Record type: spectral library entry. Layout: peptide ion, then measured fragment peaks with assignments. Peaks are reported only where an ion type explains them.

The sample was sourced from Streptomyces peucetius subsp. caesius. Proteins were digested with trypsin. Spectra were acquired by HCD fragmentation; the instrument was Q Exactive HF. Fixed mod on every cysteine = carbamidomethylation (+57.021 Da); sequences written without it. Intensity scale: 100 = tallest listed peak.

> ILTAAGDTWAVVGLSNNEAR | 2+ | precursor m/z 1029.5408
173.09 14 internal-TA
175.12 26 y1
183.11 6 internal-LS-18
197.13 11 internal-LT-18
199.18 20 a2
201.12 7 internal-LS
215.14 7 internal-LT
226.12 5 internal-TAA-18
227.18 20 b2
244.09 6 internal-NE
244.13 12 internal-TAA
246.16 19 y2
270.18 5 internal-AVV
310.21 16 b3-18
315.13 6 internal-NEA
328.22 16 b3
357.22 23 internal-LTAA
381.25 13 b4-18
452.29 8 b5-18
489.24 8 y4
603.28 9 y5
642.35 5 b7
673.30 5 y6-17
690.31 28 y6
725.37 8 b8-18
803.40 13 y7
843.40 8 y8-17
860.42 100 y8
959.49 76 y9
982.50 7 b10-18
1000.52 6 b10
1058.56 50 y10
1129.60 71 y11
1315.68 39 y12
1416.73 29 y13
1531.75 13 y14
1532.74 14 y14 isotope
1570.77 7 y15-18
1588.78 43 y15
1659.79 15 y16
1730.82 6 y17
1831.90 9 y18
Match probability: 99%

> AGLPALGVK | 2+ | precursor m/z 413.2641
70.07 19 P immonium
72.08 59 V immonium
84.08 9 K-17 immonium
86.10 100 L/I immonium
101.07 2 a2
129.07 4 b2
129.10 10 y1-18
130.09 8 y1-17
141.10 2 internal-PA-28
143.12 3 internal-GL-28
147.11 10 y1
157.10 1 internal-GV
169.10 5 internal-PA
171.11 1 internal-GL
214.16 1 a3
242.15 3 b3
282.18 3 internal-LPA
292.69 14 y6^2+
303.20 3 y3
311.21 1 a4
339.20 6 b4
416.29 5 y4
438.27 4 internal-PALGV
487.33 4 y5
584.38 17 y6
Match probability: 99%

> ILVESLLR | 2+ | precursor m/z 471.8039
72.08 17 V immonium
86.10 100 L/I immonium
158.09 2 y1-17
175.12 11 y1
185.16 8 internal-LV-28
199.18 56 a2
201.12 6 internal-SL
213.16 3 internal-LV
227.18 28 b2
229.12 3 internal-VE
271.18 2 y2-17
288.20 2 y2
316.15 2 internal-VES
326.24 1 b3
401.29 1 y3
488.32 17 y4
599.36 2 y5-18
617.36 22 y5
716.43 40 y6
829.51 7 y7
Match probability: 99%

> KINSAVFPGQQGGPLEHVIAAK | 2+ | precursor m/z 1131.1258
202.08 11 internal-NS
214.19 6 a2
218.15 6 y2
273.12 23 internal-NSA
289.19 10 y3
338.22 5 b3-18
339.20 5 b3-17
356.23 7 b3
372.19 27 internal-NSAV
386.20 3 internal-INSA
402.27 24 y4
405.21 3 internal-SAVF
411.20 3 internal-PGQQ
425.25 3 b4-18
443.26 5 b4
486.30 8 a5
496.29 6 b5-18
497.28 4 b5-17
501.34 10 y5
514.30 12 b5
585.37 16 a6
595.36 8 b6-18
596.35 7 b6-17
613.37 33 b6
638.40 15 y6
691.37 3 b14^2+
732.44 18 a7
742.42 8 b7-18
743.40 10 b7-17
751.41 4 y15^2+
760.44 54 b7
767.44 5 y7
824.95 3 y16^2+
880.96 10 b17^2+
930.49 8 b18^2+
977.57 6 y9
987.03 5 b19^2+
987.53 8 b19^2+ isotope
1022.54 6 b20^2+
1034.60 5 y10
1042.56 4 b10
1058.56 4 y21-17^2+
1091.62 16 y11
1122.60 7 p-17^2+
1170.62 6 b11
1202.64 7 y12-17
1219.66 6 y12
1284.68 13 b13
1330.71 4 y13-17
1364.71 3 b14-17
1404.76 11 y14
1483.78 6 y15-18
1484.80 11 y15-17
1501.81 100 y15
1623.84 5 b16
1624.84 6 b16 isotope
1631.85 5 y16-17
1648.88 37 y16
1747.95 12 y17
1818.96 6 y18
1859.99 5 b18
1906.01 4 y19
Match probability: 99%